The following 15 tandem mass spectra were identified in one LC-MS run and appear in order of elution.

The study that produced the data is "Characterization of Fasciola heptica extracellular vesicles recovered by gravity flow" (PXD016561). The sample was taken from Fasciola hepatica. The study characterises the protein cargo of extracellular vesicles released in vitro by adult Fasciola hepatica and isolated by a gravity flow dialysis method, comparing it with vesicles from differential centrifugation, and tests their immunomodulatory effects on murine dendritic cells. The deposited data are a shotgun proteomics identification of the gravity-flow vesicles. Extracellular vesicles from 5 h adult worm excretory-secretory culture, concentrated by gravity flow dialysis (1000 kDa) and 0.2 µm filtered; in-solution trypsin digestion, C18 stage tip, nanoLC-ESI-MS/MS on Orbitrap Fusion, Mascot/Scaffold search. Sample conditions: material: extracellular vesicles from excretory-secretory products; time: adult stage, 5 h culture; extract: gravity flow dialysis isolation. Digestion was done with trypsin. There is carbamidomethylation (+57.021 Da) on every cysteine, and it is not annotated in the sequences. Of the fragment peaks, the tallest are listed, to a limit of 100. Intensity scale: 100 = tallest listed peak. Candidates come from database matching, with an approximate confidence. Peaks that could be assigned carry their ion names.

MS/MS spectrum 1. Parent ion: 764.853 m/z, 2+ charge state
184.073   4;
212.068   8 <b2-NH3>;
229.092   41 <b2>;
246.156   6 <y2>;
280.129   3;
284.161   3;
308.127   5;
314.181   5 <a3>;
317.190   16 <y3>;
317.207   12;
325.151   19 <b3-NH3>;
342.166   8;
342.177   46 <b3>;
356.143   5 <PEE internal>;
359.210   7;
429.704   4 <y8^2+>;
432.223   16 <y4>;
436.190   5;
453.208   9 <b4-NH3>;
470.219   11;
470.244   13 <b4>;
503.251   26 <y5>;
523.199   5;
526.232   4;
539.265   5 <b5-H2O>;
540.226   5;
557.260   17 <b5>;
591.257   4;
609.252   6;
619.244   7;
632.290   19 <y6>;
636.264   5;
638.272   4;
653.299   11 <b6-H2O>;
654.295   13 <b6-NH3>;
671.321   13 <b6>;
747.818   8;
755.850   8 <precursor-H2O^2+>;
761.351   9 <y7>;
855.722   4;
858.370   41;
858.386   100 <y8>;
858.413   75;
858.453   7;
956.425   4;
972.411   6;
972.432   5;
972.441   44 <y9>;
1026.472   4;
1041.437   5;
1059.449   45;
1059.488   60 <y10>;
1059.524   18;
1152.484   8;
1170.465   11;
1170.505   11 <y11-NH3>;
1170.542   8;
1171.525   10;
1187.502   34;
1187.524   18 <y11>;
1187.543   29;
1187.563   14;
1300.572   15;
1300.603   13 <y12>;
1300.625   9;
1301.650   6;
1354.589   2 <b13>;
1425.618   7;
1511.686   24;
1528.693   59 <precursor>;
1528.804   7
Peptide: NNLQSNPEEADAAR, confident, 99%
Modified residues: none
Formula: C60H97N21O26
Calculated mass: 1527.6914 Da
Explained intensity: 55%
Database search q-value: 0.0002
From protein: Uncharacterized protein (D915_004712, A0A4E0S1H3)
Species: Fasciola hepatica

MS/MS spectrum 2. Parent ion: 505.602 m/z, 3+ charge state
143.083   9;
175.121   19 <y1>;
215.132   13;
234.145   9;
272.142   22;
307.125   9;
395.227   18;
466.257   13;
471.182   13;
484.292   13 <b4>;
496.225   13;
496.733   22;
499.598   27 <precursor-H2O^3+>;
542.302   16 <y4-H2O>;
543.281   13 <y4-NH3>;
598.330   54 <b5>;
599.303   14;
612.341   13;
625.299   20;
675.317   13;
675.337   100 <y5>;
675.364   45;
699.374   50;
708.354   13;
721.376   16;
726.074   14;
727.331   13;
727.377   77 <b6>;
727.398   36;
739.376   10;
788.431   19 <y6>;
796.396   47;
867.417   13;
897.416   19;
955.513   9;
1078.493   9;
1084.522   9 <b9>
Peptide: DRVLNEIDEQKR, confident, 99%
Modified residues: none
Formula: C62H107N21O23
Calculated mass: 1513.7849 Da
Explained intensity: 41%
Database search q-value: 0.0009
From protein: Merlin/moesin/ezrin/radixin (D915_005937, A0A4E0RBC1)
Species: Fasciola hepatica

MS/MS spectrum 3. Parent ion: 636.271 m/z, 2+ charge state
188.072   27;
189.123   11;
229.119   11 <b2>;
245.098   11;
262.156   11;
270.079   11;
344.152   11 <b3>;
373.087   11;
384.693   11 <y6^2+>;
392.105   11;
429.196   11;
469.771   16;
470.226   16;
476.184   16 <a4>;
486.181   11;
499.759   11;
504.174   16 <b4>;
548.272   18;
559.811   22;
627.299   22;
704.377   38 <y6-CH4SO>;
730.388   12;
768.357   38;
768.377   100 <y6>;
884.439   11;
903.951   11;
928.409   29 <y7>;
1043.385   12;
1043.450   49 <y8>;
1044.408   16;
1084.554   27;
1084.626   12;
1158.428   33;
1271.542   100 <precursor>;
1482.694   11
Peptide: LDDCPM[Oxidation]TFTR, fairly confident, 90%
Modified residues: oxidation on M6
Formula: C52H82N14O19S2
Calculated mass: 1270.5322 Da
Explained intensity: 49%
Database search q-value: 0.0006
From protein: Tetraspanin (D915_000686, A0A4E0RR89)
Species: Fasciola hepatica

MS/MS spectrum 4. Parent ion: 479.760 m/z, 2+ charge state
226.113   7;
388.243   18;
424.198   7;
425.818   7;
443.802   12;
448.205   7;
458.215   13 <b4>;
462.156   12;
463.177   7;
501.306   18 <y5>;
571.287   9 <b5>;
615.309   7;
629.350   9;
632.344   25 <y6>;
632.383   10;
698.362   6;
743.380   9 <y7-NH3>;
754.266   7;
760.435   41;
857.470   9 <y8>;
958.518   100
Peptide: TPQMLGGVR, confident, 99%
Modified residues: none
Formula: C40H71N13O12S
Calculated mass: 957.5066 Da
Explained intensity: 25%
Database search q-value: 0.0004
From protein: C2 domain-containing protein (D915_001305, A0A4E0RXA0)
Species: Fasciola hepatica

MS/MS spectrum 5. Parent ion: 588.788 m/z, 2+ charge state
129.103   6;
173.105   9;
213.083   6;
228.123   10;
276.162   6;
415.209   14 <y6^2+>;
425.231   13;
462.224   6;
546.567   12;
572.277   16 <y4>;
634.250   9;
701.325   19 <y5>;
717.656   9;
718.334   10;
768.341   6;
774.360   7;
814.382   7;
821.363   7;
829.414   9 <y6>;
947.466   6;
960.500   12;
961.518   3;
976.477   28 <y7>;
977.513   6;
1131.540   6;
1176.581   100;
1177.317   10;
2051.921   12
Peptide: AEFKEFYSR, confident, 99%
Modified residues: none
Formula: C55H77N13O16
Calculated mass: 1175.5611 Da
Explained intensity: 23%
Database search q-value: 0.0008
From protein: Retinaldehyde binding protein (D915_003598, A0A2H1CIA4)
Species: Fasciola hepatica

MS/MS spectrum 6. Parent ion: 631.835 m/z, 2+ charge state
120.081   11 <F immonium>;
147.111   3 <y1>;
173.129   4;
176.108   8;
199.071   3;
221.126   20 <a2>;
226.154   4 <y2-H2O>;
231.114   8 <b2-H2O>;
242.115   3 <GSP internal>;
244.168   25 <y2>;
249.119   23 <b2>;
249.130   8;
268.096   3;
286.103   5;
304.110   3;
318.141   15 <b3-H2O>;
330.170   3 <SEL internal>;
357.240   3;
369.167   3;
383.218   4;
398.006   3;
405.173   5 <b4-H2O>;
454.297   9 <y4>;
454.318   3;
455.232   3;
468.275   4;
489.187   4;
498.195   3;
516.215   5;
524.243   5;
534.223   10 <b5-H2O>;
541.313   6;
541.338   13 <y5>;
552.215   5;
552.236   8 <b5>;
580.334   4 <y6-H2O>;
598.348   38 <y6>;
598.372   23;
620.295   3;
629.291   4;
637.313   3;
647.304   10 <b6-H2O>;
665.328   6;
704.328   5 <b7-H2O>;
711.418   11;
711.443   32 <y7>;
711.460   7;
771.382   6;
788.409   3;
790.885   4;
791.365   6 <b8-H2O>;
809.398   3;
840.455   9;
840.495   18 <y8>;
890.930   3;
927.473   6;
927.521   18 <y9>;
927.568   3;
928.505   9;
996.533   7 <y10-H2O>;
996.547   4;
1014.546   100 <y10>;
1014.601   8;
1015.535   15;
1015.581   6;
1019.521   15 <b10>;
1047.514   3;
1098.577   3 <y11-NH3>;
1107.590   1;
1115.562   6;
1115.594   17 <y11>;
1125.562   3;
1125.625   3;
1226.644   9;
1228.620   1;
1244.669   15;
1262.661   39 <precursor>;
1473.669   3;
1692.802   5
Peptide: FTSSELGSPLPK, confident, 99%
Modified residues: none
Formula: C57H91N13O19
Calculated mass: 1261.6554 Da
Explained intensity: 64%
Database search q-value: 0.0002
From protein: Ubiquitin protein ligase BRE1 (D915_004539, A0A4E0S1I9)
Species: Fasciola hepatica

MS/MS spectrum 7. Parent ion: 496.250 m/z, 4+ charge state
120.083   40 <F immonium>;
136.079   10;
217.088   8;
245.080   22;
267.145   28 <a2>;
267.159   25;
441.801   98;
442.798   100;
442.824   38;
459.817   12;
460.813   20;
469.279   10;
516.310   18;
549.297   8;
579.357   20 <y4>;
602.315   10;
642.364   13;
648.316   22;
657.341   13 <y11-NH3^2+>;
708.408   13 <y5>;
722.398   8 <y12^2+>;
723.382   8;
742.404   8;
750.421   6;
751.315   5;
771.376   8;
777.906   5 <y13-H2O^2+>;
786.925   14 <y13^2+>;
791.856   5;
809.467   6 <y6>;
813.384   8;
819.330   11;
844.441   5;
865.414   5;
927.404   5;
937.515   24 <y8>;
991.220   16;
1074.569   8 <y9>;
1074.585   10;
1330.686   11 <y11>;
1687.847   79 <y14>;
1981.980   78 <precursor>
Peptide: FFDELQQHGATEYLKR, confident, 99%
Modified residues: none
Formula: C90H132N24O27
Calculated mass: 1980.9694 Da
Explained intensity: 40%
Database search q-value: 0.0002
From protein: Arp2/3 complex 34 kDa subunit (D915_006617, A0A4E0R8U5)
Species: Fasciola hepatica

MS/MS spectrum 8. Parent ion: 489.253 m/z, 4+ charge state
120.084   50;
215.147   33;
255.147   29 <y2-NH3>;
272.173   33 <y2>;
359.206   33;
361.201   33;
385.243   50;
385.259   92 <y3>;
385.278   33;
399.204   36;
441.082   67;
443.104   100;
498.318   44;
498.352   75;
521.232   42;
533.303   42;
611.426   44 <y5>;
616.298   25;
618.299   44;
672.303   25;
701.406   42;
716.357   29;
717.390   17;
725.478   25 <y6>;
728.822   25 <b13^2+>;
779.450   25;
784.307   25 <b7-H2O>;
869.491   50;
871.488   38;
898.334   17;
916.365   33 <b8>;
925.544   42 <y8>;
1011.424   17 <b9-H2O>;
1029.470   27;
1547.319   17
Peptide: EKGDQDENIEANLILPR, fairly confident, 90%
Modified residues: none
Formula: C82H136N24O31
Calculated mass: 1952.9803 Da
Explained intensity: 27%
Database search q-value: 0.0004
From protein: Otoferlin (D915_003628, A0A4E0S279)
Species: Fasciola hepatica

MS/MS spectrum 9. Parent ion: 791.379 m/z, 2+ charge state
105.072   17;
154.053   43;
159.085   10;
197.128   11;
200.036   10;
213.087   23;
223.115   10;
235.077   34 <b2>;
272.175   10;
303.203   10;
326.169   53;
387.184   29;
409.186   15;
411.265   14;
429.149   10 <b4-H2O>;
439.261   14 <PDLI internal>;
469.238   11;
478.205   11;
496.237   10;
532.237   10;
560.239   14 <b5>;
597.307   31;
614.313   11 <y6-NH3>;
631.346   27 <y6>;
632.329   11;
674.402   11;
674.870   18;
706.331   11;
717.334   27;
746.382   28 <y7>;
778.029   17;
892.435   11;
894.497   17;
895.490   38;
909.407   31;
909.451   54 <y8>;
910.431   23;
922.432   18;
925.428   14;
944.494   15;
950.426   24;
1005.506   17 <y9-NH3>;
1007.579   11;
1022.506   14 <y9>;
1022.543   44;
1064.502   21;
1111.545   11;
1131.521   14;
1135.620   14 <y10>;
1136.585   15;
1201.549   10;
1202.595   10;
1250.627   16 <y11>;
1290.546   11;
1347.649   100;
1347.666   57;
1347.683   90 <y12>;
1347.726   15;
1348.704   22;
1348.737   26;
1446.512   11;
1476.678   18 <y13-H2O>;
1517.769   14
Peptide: SM[Oxidation]PDLIYDQGIADK, fairly confident, 90%
Modified residues: oxidation on M2
Formula: C68H108N16O25S
Calculated mass: 1580.7392 Da
Explained intensity: 26%
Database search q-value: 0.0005
From protein: Glioma pathogenesis protein 1 (D915_007121, A0A4E0RYW8)
Species: Fasciola hepatica

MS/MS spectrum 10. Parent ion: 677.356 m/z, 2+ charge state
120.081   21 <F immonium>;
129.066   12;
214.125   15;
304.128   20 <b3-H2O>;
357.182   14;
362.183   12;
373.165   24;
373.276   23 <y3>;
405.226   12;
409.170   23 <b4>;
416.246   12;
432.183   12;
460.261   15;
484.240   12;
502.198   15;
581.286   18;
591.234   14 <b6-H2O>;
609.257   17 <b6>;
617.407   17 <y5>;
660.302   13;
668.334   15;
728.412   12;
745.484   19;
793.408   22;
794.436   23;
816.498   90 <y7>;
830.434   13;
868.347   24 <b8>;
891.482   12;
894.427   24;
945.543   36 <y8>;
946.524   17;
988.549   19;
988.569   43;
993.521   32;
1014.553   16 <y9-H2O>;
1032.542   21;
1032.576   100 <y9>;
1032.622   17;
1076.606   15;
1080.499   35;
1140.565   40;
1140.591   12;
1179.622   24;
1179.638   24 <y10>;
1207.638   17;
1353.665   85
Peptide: SSFSEAQMILIK, confident, 99%
Modified residues: none
Formula: C60H100N14O19S
Calculated mass: 1352.7010 Da
Explained intensity: 38%
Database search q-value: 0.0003
From protein: Cation-transporting ATPase (D915_003761, A0A4E0RDJ6)
Species: Fasciola hepatica

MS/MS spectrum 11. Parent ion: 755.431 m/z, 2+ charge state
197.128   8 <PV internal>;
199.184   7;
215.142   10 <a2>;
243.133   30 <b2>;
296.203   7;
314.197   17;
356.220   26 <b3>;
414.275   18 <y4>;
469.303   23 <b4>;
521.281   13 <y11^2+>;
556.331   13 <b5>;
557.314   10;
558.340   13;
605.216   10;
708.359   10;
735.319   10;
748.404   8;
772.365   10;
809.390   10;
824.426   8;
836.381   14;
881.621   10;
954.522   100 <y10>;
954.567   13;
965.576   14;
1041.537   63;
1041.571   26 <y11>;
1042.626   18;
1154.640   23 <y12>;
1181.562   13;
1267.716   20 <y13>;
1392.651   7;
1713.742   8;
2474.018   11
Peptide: IELLSPLGEGSPVAK, fairly confident, 90%
Modified residues: none
Formula: C68H116N16O22
Calculated mass: 1508.8450 Da
Explained intensity: 52%
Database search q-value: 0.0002
From protein: Methylmalonyl-CoA epimerase, mitochondrial (D915_007464, A0A4E0R1H7)
Species: Fasciola hepatica

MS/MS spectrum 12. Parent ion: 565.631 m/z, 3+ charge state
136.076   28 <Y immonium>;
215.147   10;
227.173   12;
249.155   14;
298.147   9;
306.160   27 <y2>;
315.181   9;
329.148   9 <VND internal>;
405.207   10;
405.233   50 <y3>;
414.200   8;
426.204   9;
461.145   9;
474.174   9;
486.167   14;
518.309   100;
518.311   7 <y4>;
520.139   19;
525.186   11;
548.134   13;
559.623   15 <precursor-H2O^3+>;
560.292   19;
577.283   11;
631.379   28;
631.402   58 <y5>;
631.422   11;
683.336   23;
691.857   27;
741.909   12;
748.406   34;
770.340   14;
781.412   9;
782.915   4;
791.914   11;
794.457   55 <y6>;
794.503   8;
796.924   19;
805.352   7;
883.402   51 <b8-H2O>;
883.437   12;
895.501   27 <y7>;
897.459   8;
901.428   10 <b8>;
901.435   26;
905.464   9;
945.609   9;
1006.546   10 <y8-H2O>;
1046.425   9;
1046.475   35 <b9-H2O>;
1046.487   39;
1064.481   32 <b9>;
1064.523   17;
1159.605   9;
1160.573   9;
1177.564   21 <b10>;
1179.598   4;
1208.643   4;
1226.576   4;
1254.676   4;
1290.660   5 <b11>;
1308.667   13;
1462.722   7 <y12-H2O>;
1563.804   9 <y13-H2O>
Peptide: LTVNDQETYILVMR, fairly confident, 90%
Modified residues: none
Formula: C74H123N19O24S
Calculated mass: 1693.8709 Da
Explained intensity: 40%
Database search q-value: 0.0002

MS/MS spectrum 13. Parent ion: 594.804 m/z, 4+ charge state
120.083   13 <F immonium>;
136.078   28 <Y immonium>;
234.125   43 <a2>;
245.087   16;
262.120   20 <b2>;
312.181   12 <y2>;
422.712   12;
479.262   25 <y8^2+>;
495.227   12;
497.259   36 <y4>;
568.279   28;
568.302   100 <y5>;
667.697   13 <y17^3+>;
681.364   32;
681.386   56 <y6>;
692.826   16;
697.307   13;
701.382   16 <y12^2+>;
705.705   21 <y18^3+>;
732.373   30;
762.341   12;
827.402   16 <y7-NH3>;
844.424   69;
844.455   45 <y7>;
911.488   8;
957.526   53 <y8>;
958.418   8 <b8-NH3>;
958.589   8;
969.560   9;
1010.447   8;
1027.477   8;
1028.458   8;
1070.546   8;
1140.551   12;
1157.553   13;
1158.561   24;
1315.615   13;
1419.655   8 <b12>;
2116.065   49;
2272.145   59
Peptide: NFNDNEKLTETIIYLANAHR, fairly confident, 90%
Modified residues: none
Formula: C104H162N30O34
Calculated mass: 2375.1870 Da
Explained intensity: 52%
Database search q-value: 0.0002
From protein: Ataxia telangiectasia mutated family protein (D915_008653, A0A2H1BYC6)
Species: Fasciola hepatica

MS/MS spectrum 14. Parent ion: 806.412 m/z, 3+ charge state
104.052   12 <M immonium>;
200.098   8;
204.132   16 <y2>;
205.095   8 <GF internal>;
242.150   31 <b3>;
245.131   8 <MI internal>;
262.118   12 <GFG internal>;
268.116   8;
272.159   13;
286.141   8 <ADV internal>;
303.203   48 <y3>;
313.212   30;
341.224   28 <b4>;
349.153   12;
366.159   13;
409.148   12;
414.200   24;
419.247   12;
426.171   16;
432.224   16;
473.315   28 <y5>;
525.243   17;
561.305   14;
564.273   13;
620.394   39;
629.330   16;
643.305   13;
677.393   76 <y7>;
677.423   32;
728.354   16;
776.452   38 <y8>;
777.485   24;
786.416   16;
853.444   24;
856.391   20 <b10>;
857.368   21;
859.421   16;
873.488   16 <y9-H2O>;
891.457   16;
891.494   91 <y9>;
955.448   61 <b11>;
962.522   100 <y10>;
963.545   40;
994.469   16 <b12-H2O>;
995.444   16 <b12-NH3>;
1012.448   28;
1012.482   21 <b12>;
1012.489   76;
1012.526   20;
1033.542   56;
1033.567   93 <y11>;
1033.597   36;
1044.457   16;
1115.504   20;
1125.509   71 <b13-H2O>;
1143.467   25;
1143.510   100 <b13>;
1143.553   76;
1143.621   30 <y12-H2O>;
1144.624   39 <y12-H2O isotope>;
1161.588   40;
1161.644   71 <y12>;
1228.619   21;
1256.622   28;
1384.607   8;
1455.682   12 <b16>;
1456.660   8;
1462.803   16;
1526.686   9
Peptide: VAAVGDGGNDVGMIQAADVGFGLVGK, confident, 99%
Modified residues: none
Formula: C104H169N29O35S
Calculated mass: 2416.2057 Da
Explained intensity: 53%
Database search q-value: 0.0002
From protein: Phospholipid-transporting ATPase (D915_003458, A0A4E0RFL8)
Species: Fasciola hepatica

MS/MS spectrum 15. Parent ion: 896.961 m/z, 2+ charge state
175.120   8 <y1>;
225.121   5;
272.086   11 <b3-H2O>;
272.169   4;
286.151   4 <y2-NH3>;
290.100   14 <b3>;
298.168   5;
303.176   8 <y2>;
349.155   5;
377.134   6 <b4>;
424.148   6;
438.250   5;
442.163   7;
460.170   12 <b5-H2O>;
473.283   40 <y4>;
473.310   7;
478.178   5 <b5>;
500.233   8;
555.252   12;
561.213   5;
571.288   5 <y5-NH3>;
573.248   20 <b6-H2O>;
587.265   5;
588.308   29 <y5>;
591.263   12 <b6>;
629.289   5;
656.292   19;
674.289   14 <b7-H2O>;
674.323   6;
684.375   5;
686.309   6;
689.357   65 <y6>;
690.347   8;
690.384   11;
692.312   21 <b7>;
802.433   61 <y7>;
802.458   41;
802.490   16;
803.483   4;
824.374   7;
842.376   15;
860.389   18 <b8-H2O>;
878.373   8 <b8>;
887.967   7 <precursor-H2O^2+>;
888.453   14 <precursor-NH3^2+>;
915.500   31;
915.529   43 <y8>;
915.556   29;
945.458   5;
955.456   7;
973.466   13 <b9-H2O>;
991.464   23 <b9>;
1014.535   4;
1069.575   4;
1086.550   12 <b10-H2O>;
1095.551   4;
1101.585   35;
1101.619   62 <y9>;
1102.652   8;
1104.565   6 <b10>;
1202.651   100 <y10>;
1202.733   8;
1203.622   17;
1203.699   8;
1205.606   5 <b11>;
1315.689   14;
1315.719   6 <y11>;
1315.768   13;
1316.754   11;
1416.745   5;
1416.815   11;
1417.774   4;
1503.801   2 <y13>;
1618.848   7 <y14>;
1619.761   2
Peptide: SSDSTLTWILTDGLQR, confident, 99%
Modified residues: none
Formula: C77H125N21O28
Calculated mass: 1791.9003 Da
Explained intensity: 60%
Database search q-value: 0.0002
From protein: Transient receptor potential cation channel subfamily M member 2 (D915_001139, A0A4E0RJQ9)
Species: Fasciola hepatica